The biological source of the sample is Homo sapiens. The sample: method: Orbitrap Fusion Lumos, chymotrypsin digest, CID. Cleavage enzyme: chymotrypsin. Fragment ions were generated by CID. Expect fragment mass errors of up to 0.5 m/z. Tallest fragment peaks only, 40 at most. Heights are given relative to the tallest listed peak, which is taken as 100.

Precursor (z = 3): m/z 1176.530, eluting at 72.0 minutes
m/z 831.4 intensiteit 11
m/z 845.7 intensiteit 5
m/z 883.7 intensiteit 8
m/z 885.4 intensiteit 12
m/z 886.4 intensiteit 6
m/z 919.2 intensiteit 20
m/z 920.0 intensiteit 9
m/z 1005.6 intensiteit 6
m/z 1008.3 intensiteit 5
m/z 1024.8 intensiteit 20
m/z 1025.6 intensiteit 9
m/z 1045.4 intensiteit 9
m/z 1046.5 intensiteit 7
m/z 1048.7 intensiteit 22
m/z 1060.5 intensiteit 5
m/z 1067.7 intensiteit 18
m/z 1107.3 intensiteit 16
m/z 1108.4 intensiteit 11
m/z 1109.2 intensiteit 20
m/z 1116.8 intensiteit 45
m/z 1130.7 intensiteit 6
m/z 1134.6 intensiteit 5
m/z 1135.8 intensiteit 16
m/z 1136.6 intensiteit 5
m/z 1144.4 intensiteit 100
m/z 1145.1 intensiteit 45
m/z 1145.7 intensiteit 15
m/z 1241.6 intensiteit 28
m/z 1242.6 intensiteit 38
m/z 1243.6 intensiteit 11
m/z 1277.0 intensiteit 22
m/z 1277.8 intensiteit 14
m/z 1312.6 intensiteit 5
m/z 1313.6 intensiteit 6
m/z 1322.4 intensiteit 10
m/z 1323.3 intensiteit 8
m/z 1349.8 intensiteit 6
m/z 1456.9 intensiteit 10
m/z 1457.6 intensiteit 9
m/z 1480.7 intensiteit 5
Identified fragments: 885.4 -> y7 | 1045.4 -> y8 +C(cam) | 1144.4 -> y9 +V | 1241.6 -> y10 +P | 1312.6 -> y11 +A | 1480.7 -> y13 +PA | 1456.9 -> y26²⁺ | 883.7 -> b17²⁺ | 919.2 -> b18²⁺ +A | 1024.8 -> b20²⁺ +PN | 1322.4 -> b26²⁺ | 886.4 -> y7 M+1 | 1046.5 -> y8 M+1
Putative IDs:
1) KSSAGNAPC(cam)SPC(cam)PARSHAPNPAAPVC(cam)PC(cam)LEGFY [0.90]
Mods: carbamidomethylation on C9, carbamidomethylation on C12, carbamidomethylation on C26 and carbamidomethylation on C28 | Matched intensity: 38% | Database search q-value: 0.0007 | Protein match: Ephrin type-B receptor 6 (EPHB6, O15197) | Precursor neutral mass: 3526.568 Da | Order not fixed by the main ion series: K1-A7, P8-H17, P19-N20, P21-A22, P27-Y33